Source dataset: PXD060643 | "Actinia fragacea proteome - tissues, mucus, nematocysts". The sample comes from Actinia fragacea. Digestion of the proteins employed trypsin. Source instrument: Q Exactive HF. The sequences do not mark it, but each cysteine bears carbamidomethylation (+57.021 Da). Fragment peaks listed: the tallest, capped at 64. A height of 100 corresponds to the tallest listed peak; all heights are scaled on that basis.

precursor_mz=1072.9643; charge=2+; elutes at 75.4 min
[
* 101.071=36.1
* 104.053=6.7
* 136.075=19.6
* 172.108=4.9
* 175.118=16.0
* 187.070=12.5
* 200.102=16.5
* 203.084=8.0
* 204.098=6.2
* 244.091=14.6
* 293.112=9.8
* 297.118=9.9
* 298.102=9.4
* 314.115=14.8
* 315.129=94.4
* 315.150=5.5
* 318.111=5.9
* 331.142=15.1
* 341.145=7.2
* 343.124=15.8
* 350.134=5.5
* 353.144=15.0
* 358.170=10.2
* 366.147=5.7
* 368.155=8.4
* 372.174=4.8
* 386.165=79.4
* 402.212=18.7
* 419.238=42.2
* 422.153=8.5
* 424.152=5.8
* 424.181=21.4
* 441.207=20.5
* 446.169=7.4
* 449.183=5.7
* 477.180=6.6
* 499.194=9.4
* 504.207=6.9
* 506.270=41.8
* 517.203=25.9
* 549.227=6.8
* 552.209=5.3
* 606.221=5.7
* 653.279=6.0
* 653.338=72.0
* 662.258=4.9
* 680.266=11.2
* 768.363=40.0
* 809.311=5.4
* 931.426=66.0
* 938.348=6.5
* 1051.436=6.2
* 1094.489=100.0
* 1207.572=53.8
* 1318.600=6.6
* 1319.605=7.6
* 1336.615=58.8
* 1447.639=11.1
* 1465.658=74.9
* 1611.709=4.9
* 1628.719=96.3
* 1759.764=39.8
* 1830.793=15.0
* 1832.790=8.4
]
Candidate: ADQAMYEELYYDFSPFR
Estimated probability: 0.99
PTMs: none
Theoretical neutral mass: 2143.9197 Da
Error: -2.6 ppm
Bond coverage: 14 of 16
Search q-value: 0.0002
Precursor neutral mass: 2143.914 Da
Order not shown by the fragments: A1-D2, P15-F16
Peaks accounted for:
- immonium Q, 101.07
- immonium M, 104.05
- immonium Y, 136.08
- int QA-CO, 172.11
- y1, 175.12
- b2, 187.07
- int QA, 200.10
- int AM, 203.08
- int DQ, 244.09
- int YE, 293.11
- b3-H2O, 297.12
- b3-NH3, 298.10
- b3, 315.13
- int QAM, 331.14
- int DFS, 350.13
- a4, 358.17
- int AMY, 366.15
- b4-H2O, 368.16
- int EEL, 372.17
- b4, 386.17
- y3-NH3, 402.21
- y3, 419.24
- int YEE, 422.15
- int MYE, 424.15
- int DQAM, 446.17
- b5-H2O, 499.19
- y4, 506.27
- b5, 517.20
- y5, 653.34
- b6-H2O, 662.26
- b6, 680.27
- y6, 768.36
- b7, 809.31
- y7, 931.43
- b8, 938.35
- b9, 1051.44
- y8, 1094.49
- y9, 1207.57
- y10-H2O, 1318.60
- y10-H2O isotope, 1319.61
- y10, 1336.62
- y11-H2O, 1447.64
- y11, 1465.66
- y12, 1628.72
- y13, 1759.76
- y14, 1830.79